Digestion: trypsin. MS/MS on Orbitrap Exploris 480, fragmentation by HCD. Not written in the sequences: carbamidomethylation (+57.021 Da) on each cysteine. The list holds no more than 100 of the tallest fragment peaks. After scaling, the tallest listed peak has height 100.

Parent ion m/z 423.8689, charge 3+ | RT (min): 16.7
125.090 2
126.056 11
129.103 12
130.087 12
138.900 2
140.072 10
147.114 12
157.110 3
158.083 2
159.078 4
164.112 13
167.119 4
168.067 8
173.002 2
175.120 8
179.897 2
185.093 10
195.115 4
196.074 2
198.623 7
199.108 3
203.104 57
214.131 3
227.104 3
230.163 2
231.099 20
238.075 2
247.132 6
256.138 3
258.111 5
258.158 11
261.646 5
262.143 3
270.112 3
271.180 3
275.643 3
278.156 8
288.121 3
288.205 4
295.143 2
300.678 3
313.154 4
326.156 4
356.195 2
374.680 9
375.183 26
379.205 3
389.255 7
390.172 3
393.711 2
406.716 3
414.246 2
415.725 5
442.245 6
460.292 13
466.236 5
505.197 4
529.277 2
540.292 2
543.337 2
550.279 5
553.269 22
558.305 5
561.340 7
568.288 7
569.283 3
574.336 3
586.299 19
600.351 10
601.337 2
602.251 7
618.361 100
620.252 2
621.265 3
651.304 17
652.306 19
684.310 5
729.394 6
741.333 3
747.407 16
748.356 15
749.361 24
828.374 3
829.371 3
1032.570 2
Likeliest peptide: RTPSSGMSSTMK, probability 99%
Modified residues: none
Elemental formula: C49H88N16O19S2
Monoisotopic mass: 1268.5853 Da
Precursor error: -0.3 ppm
Intensity explained: 20%
Precursor neutral mass: 1268.585 Da
Order taken from the database: R1-T2, P3-S4
Annotated peaks: 147.114 is y1; 278.156 is y2; 379.205 is y3; 466.236 is y4; 553.269 is y5; 684.310 is y6; 741.333 is y7; 258.158 is b2; 442.245 is b4; 529.277 is b5; 586.299 is b6; 129.103 is y1-H2O; 130.087 is y1-NH3; 256.138 is b5-H2O^2; 568.288 is b6-H2O; 230.163 is a2; 414.246 is a4; 558.305 is a6